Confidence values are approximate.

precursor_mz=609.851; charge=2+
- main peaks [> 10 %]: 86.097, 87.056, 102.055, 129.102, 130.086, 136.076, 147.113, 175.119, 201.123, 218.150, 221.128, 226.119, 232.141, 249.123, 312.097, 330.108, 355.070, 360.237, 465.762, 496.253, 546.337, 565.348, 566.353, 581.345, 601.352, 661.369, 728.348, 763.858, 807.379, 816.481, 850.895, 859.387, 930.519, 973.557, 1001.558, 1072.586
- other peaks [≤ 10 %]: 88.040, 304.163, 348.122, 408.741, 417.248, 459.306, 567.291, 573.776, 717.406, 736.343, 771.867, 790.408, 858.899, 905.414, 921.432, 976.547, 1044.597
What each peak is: [(147.113, "y1+ +K"), (218.150, "y2+ +A"), (249.123, "b2+ +TF"), (717.406, "b7+"), (816.481, "b8+ +V"), (408.741, "b8++"), (930.519, "b9+ +N"), (465.762, "b9++"), (1001.558, "b10+ +A"), (1072.586, "b11+ +A"), (129.102, "y1-H2O+"), (130.086, "y1-NH3+"), (201.123, "y2-NH3+"), (221.128, "a2+"), (973.557, "a10+"), (1044.597, "a11+"), (87.056, "N immonium")]
Suggested sequence: TFVRGGVVNAAK - 0.99
Molecular formula: C54H91N17O15
Cleavages seen: 6 of 11
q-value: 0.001
Measured neutral mass: 1217.687 Da
Residues whose order the peaks leave open: T1-F2, V3-V7

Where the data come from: Source species: Mus musculus. Sample conditions: material: nuclear extract; extract: GFP-trap immunoprecipitate. The protease used was trypsin. Peptides were fragmented with HCD and the spectra were recorded on Q Exactive HF-X.